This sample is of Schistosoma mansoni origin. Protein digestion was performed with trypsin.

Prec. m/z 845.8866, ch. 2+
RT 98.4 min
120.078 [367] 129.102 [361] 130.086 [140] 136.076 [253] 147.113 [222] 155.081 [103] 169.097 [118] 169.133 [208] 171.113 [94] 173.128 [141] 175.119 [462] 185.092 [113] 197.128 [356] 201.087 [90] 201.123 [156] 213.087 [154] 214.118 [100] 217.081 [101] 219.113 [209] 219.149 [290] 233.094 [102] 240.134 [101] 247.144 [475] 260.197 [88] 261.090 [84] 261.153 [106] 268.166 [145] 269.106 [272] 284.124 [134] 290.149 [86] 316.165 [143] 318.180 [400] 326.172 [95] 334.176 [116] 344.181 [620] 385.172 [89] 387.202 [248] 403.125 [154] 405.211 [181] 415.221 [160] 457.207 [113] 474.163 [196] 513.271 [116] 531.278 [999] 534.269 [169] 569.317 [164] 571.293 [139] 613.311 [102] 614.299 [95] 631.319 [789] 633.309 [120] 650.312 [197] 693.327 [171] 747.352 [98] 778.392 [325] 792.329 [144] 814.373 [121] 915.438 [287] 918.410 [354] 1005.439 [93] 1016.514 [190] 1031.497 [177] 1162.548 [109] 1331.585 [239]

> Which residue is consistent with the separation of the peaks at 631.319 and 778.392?
The distance between the peaks is 147.073, which fits the residue mass of phenylalanine (F), 147.068.

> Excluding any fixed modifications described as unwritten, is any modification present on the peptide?
None to report.

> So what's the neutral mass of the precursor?
With 1.00728 as the proton mass, (m/z − 1.00728) × 2 = 1689.759 Da.

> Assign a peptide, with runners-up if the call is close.
- ETLSEDTHFPPFDR, probability 99%

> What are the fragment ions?
Imm-F at 120.078, y1 at 175.119, b2-H2O at 213.087, y2 at 290.149, b3-H2O at 326.172, b3 at 344.181, b8++ at 457.207, y4 at 534.269, y5-H2O at 613.311, y5-NH3 at 614.299, y5 at 631.319, y6 at 778.392, y7 at 915.438, y8 at 1016.514

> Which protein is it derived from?
Galectin domain-containing protein (A0A3Q0KNB5), residues 485 to 498; number of other genes with the same peptide: 1.

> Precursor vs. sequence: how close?
Taking 845.8890 as the calculated m/z, the error equals -2.8 ppm.